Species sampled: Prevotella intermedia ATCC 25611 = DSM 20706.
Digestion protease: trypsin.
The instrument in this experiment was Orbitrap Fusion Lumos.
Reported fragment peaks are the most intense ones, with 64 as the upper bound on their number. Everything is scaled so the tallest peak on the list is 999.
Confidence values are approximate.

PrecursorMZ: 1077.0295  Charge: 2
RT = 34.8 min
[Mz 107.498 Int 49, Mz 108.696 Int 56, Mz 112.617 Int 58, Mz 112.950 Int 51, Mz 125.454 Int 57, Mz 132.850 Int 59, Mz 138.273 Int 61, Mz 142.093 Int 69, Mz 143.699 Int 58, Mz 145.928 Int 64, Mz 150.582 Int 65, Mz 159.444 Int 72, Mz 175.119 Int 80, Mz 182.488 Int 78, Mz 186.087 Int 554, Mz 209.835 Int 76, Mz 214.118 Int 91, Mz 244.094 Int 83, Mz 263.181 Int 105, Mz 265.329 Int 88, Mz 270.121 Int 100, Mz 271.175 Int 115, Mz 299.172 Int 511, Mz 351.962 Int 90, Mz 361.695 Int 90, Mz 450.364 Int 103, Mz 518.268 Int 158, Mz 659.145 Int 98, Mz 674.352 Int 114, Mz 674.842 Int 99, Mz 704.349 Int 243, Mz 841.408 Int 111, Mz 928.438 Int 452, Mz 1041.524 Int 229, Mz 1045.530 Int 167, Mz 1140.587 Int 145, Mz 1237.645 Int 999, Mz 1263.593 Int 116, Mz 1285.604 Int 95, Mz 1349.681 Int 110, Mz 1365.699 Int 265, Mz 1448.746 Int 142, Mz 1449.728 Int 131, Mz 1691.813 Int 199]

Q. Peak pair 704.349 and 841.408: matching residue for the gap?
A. With a residue mass of 137.059, histidine (H) matches the gap of 137.059.

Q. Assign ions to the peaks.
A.
175.119	y1
518.268	y5
704.349	y6
841.408	y7
928.438	y8
1041.524	y9
1140.587	y10
1237.645	y11
1365.699	y12
186.087	b2
299.172	b3
1449.728	b13
674.352	y12-H2O^2+
674.842	y12-NH3^2+
1448.746	y13-CH4SO
271.175	a3
214.118	internal VN
244.094	internal NE

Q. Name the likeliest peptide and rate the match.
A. ANIVNEM(ox)QPVISHWANASR
Confidence in the match: 99%

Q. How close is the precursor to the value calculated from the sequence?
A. Since the calculated m/z is 1077.0315, the error works out to -1.8 ppm.